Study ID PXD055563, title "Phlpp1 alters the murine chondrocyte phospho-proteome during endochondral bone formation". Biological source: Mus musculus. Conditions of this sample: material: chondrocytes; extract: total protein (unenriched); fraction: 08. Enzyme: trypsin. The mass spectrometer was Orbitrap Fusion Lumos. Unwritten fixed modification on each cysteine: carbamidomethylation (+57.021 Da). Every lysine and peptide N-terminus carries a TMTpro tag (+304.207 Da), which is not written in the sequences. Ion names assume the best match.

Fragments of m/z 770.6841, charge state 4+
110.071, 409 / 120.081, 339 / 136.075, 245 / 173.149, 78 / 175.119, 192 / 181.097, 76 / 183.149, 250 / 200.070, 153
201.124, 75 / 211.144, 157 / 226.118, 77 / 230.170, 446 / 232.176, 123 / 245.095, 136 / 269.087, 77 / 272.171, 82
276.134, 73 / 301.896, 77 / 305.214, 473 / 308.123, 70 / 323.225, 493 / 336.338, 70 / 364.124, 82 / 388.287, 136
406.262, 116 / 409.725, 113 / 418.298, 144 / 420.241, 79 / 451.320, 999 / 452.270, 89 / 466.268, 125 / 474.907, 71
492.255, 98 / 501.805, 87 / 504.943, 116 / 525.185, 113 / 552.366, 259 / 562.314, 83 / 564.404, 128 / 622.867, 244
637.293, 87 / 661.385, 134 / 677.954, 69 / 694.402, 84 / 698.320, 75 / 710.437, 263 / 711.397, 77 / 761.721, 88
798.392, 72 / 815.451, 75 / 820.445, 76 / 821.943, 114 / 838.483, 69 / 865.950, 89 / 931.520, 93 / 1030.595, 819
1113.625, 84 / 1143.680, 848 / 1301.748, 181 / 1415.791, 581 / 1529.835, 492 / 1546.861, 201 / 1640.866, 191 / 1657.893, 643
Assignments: 120.081: immonium F, 183.149: internal PI-CO, 211.144: internal PI, 226.118: internal QP, 276.134: internal FQ, 305.214: tag ion, 409.725: b(4)++, 451.320: y(1)+, 466.268: b(5)++, 552.366: y(2)+, 622.867: b(8)++, 710.437: y(4)+, 820.445: b(12)-H2O++, 931.520: b(5)+, 1030.595: b(6)+, 1113.625: y(7)+, 1143.680: b(7)+, 1301.748: b(9)+, 1415.791: b(10)+, 1529.835: b(11)+, 1640.866: b(12)-NH3+, 1657.893: b(12)+
Top hit: RNENLVITGNNQPIVFQQGTTK
Confidence: very high, 99%
Alternatives: -
Modifications: only the fixed ones
Calculated monoisotopic mass: 3078.7071 Da
Precursor error: +0.1 ppm
Share of listed intensity explained: 58%
Bond coverage: 13 of 21
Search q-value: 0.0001
From protein: Beta-sarcoglycan (Sgcb, P82349)
Measured neutral mass: 3078.707 Da